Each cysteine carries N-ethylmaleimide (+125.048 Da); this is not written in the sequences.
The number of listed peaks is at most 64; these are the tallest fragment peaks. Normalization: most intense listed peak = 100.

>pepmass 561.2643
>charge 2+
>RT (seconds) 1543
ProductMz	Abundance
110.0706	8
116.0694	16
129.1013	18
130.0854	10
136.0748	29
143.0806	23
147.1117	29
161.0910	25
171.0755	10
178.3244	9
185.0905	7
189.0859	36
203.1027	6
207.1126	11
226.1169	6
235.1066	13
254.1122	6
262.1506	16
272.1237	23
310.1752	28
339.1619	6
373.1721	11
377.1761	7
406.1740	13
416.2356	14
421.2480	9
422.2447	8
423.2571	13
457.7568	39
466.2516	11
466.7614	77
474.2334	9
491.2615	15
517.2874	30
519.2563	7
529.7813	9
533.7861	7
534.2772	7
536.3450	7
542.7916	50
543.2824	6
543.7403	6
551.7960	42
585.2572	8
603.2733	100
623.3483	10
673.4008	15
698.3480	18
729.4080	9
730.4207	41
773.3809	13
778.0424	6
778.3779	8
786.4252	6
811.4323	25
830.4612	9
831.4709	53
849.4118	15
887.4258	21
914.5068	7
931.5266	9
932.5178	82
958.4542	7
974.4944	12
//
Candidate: YANGIPEDSR, 0.99
Modified residues: none
Chemical formula: C47H72N14O18
Monoisotopic mass: 1120.5149 Da
Share of listed intensity explained: 23%
Bonds covered: 7 of 9
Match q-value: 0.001
Ions assigned:
imm(Y)	136.0748
a2	207.1126
b2	235.1066
y2	262.1506
y3	377.1761
b4	406.1740
a5	491.2615
b5	519.2563
y5-H2O	585.2572
y5	603.2733
y6-H2O	698.3480
y7	773.3809
y8	887.4258
y9	958.4542

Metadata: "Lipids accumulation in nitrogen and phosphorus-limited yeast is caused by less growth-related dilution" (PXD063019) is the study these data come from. Organisms in this study: Yarrowia lipolytica and Rhodotorula toruloides. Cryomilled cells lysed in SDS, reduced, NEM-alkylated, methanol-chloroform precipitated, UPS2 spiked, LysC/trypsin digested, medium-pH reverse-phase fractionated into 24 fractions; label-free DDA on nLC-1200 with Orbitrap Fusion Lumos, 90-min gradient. Sample conditions: strain: IFO0880; material: cells; method: label-free data-dependent acquisition, Orbitrap Fusion Lumos. enzyme=trypsin. Fragmentation was done with HCD.